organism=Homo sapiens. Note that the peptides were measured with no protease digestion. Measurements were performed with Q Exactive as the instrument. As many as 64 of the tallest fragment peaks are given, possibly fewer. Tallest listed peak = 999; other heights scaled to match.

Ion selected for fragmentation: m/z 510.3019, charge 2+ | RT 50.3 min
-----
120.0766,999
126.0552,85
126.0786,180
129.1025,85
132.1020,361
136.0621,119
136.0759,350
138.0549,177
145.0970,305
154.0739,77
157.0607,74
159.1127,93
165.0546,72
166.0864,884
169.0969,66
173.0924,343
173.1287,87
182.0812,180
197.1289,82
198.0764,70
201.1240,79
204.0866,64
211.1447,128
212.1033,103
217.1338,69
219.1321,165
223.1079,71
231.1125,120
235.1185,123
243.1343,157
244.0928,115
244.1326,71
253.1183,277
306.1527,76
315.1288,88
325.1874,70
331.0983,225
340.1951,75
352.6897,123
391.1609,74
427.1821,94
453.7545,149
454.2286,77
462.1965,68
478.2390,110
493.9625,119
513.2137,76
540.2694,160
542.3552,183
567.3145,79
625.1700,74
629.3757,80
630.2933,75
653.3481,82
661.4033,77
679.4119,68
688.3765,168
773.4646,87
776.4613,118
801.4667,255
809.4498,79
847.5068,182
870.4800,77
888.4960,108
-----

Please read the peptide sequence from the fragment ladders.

The precursor is at m/z 510.3019, its charge is 2+, and its neutral mass is 1018.589 Da.

y-ion ladder, read starting at the C-terminus, from H2O plus a proton (19.018):
y1 132.1020: +113.0842 = L/I
y2 219.1321: +87.0301 = S
y? 542.3552: +323.2231 = a gap that this step does not resolve
y? 679.4119: +137.0567 = H
y? 776.4613: +97.0494 = P
y? 847.5068: +71.0455 = A
From the last y ion to the intact peptide (MH+): 172.09 = perhaps A + T (order unknown)

Beginning at a proton (1.007), read the b ions from the N-terminus:
b2 173.0924: +172.0851 = perhaps A + T (order unknown)
b3 244.1326: +71.0402 = A
b5 478.2390: +234.1064 = perhaps A + Y, or F + S, or H + P (order unknown)
b7 688.3765: +210.1375 = perhaps L/I + P (order unknown)
b8 801.4667: +113.0902 = L/I
b9 888.4960: +87.0293 = S
How far from the last b ion to MH+ minus water? 113.09 = L/I

These steps get as far as [172.0851]APH[210.1375]LSL, leaving the gaps open. L stands for leucine or isoleucine, which have the same mass.

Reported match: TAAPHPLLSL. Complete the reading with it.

TA accounts for the 172.0851 gap (calc. 172.085).
PL accounts for the 210.1375 gap (calc. 210.137).
The whole peptide comes to 1018.581 Da, against 1018.589 measured.

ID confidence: 99%
Interpreted peaks:
- 132.1020: y1
- 145.0970: a2
- 173.0924: b2
- 201.1240: y2-H2O
- 219.1321: y2
- 244.1326: b3
- 478.2390: b5
- 542.3552: y5
- 661.4033: y6-H2O
- 679.4119: y6
- 688.3765: b7
- 773.4646: a8
- 776.4613: y7
- 801.4667: b8
- 847.5068: y8
- 870.4800: b9-H2O
- 888.4960: b9